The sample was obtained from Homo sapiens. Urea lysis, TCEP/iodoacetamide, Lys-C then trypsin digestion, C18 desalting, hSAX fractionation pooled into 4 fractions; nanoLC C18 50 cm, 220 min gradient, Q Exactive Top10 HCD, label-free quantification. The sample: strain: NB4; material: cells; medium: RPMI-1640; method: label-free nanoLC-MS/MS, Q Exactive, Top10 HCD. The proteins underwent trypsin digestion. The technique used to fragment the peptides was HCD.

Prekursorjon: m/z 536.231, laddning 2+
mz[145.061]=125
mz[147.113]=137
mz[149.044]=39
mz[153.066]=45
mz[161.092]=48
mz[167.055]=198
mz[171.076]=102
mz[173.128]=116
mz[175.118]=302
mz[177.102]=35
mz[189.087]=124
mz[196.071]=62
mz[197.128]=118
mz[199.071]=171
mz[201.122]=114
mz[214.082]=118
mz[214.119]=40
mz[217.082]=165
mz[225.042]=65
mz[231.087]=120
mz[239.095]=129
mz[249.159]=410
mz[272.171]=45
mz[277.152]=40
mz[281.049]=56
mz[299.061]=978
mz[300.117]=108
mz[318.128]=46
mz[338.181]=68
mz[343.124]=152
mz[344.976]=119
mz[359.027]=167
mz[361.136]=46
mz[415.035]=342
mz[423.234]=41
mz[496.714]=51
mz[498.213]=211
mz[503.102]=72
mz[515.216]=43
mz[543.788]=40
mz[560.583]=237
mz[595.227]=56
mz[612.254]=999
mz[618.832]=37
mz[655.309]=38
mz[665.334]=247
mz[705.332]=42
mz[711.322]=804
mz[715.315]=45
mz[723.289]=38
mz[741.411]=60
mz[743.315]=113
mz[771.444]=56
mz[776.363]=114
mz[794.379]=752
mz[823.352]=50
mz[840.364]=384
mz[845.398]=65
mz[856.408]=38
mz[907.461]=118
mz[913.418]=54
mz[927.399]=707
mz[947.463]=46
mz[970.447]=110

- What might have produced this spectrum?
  {"(+43.01)-TSEVNC(+57.02)YR": "99%"}

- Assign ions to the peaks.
  145.061 = b1, 175.118 = y1, 214.082 = b2-H2O, 338.181 = y2, 343.124 = b3-H2O, 361.136 = b3, 498.213 = y3, 595.227 = y4-NH3, 612.254 = y4, 711.322 = y5, 840.364 = y6, 927.399 = y7

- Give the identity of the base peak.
  m/z 612.254: y4, the last 4 residues (NCYR), charge 1+.

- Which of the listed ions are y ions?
  y1, y2, y3, y4, y5, y6 and y7.

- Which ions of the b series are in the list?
  b1 and b3.